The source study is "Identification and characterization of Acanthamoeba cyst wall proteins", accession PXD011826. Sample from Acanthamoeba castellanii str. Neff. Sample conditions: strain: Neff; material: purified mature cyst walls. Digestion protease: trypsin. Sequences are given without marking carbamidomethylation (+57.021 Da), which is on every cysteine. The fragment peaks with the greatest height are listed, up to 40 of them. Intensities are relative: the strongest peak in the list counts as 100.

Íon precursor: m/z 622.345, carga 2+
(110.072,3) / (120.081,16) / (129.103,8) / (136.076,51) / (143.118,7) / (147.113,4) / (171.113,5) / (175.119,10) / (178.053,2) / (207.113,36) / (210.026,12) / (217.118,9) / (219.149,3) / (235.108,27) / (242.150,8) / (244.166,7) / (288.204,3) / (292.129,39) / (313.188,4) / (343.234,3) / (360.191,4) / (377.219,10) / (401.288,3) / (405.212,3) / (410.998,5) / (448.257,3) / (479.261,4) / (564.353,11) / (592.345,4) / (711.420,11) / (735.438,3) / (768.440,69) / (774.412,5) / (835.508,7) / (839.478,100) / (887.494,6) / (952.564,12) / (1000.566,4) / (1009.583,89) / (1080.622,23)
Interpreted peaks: 175.119 y1, 288.204 y2, 401.288 y3, 564.353 y4, 711.420 y5, 768.440 y6, 839.478 y7, 952.564 y8, 1009.583 y9, 1080.622 y10, 235.108 b2, 292.129 b3, 405.212 b4, 207.113 a2, 377.219 a4, 143.118 internal-GL-28, 171.113 internal-GL, 242.150 internal-AGL, 313.188 internal-AGLA, 120.081 immonium F, 136.076 immonium Y
Peptide matches: {"YAGLAGFYLLR": "99%"}
Chemical formula: C61H90N14O14; Monoisotopic mass: 1242.6761 Da; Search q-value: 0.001; Protein match: Twinarginine translocation pathway protein, putative (ACA1_068450, L8HFQ2); Species: Acanthamoeba castellanii